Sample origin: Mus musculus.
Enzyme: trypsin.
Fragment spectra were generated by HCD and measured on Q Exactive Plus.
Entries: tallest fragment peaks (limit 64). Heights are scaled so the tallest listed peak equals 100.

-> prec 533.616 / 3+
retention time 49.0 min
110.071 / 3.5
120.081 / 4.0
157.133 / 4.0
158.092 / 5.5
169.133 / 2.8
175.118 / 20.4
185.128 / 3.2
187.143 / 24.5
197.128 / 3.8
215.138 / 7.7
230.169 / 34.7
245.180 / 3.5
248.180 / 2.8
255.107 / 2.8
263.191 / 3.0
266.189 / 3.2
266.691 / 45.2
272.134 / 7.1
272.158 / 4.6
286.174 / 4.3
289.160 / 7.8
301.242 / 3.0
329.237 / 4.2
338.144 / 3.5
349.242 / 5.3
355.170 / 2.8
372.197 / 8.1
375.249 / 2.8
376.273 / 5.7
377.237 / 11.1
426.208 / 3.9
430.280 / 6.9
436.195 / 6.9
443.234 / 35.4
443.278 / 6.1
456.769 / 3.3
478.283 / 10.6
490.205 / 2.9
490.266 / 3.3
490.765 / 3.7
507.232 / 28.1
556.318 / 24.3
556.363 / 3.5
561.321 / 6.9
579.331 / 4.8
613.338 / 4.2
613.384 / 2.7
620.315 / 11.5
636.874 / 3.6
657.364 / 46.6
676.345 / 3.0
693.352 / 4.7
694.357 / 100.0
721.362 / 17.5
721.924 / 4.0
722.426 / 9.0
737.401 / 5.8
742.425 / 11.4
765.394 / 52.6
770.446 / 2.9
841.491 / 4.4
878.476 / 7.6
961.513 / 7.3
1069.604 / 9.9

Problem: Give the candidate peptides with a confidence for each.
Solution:
* [TMT6plex]-FTTDAITLAM[Oxidation]NR (confidence 99%)

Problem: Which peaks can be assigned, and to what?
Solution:
175.118	y1+
289.160	y2+
436.195	y3+
507.232	y4+
620.315	y5+
721.362	y6+
377.237	b1+
478.283	b2+
579.331	b3+
694.357	b4+
765.394	b5+
878.476	b6+
158.092	y1-NH3+
272.134	y2-NH3+
372.197	y3-CH4SO+
443.234	y4-CH4SO+
490.205	y4-NH3+
556.318	y5-CH4SO+
657.364	y6-CH4SO+
770.446	y7-CH4SO+
561.321	b3-H2O+
676.345	b4-H2O+
961.513	b7-H2O+
349.242	a1+
737.401	a5+
157.133	int AI-CO
185.128	int AI
187.143	int IT-CO
197.128	int IT-H2O
215.138	int IT
286.174	int AIT
120.081	immonium F
230.169	intact tag

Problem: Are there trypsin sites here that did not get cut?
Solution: Missed sites: 0.